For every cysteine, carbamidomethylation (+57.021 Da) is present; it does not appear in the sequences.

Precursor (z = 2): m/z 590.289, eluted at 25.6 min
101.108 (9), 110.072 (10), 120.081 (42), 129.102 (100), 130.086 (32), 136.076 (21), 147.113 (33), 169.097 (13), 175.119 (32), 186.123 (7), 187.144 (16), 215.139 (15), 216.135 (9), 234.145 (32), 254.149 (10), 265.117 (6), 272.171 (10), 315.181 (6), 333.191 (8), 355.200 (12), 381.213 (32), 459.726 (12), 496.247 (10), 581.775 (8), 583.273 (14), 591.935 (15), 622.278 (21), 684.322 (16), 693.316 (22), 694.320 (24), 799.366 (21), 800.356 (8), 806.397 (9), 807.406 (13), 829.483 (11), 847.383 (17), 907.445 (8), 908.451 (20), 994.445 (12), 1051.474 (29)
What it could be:
1) KGFYTSDFSK 0.99
Formula: C55H78N12O17
Theoretical neutral mass: 1178.5608 Da
Share of listed intensity explained: 61%
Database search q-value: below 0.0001
Protein match: Uncharacterized protein (CHLRE_10g424250v5, A8ICC1)
Protein positions: 95-104
Protein's organism: Chlamydomonas reinhardtii
Stretches of unproven order: Y4-T5, S6-D7
Explained peaks: y1 at 147.113 | y2 at 234.145 | y3 at 381.213 | y5 at 583.273 | y7 at 847.383 | y8 at 994.445 | y9 at 1051.474 | b2 at 186.123 | b3 at 333.191 | b7 at 799.366 | y1-H2O at 129.102 | y1-NH3 at 130.086 | y2-H2O at 216.135 | b2-NH3 at 169.097 | b3-H2O at 315.181 | a1 at 101.108 | prec-NH3(2+) at 581.775 | int YT at 265.117 | immonium F at 120.081 | immonium Y at 136.076
Likely co-fragmented peptide: ASITLAGTSSDR/2 at m/z 589.81, with y1 at 175.119 | y6 at 622.278 | y7 at 693.316 | y8 at 806.397 | y9 at 907.445

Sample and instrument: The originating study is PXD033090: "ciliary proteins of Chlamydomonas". Derived from Chlamydomonas reinhardtii. Cilia isolated by pH shock deciliation and sucrose gradient; RIPA lysis, acetone precipitation, reduction/alkylation, trypsin digestion in SDC; nano-LC C18 (EASY-nLC1200) on Q Exactive HF-X, DDA top 20 HCD; label-free quantification. enzyme=trypsin. Fragmentation = HCD.